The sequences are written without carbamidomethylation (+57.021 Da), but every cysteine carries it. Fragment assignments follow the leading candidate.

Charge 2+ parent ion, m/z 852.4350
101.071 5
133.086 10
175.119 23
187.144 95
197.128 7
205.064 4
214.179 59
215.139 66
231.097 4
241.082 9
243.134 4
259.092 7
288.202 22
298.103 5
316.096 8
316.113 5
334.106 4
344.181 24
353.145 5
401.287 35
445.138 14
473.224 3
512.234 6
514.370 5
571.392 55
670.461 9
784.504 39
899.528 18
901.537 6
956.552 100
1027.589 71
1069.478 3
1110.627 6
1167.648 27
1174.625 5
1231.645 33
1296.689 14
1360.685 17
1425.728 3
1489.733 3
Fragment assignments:
175.119 y1 +R
288.202 y2 +L
401.287 y3 +L
514.370 y4 +L
571.392 y5 +G
670.461 y6 +V
784.504 y7 +N
899.528 y8 +D
956.552 y9 +G
1027.589 y10 +A
1174.625 y11 +M(ox)
1231.645 y12 +G
1360.685 y13 +E
1489.733 y14 +E
215.139 b2 +TL
344.181 b3 +E
473.224 b4 +E
1110.627 y11-CH4SO
1167.648 y12-CH4SO
1296.689 y13-CH4SO
1425.728 y14-CH4SO
197.128 b2-H2O
512.234 b5-H2O
1069.478 b11-CH4SO
187.144 a2
205.064 internal GM(ox)
231.097 internal EE-CO
241.082 internal EE-H2O
243.134 internal LE
259.092 internal EE
298.103 internal EEG-H2O
316.096 internal EGM(ox)-H2O
316.113 internal EEG
334.106 internal EGM(ox)
Proposed peptide: TLEEGM(ox)AGDNVGLLLR, probability 99%
Modifications: oxidation on M6
Calculated monoisotopic mass: 1702.8560 Da
Bond coverage: 14 of 15
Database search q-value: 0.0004
Protein: Elongation factor Tu (tuf, P74227)
Location: 265-280
Taxon: Synechocystis sp.
Observed mass: 1702.855 Da
Order taken from the database: T1-L2

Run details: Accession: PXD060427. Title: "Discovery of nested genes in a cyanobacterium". Origin (species): Synechocystis sp. PCC 6803. Sample conditions: strain: PCC 6803; material: cells; genotype: wild type with plasmid pVZ322S expressing Chr1_116115-3xFLAG; treatment: bait: Chr1_116115-3xFLAG; time: 24 h after rhamnose induction; medium: CD medium (high-density cultivation); extract: anti-FLAG co-immunoprecipitation eluate. The proteins were cleaved with trypsin. MS/MS acquired on Q Exactive HF. Where isotope peaks gave a fragment's charge, it was converted to its singly charged m/z.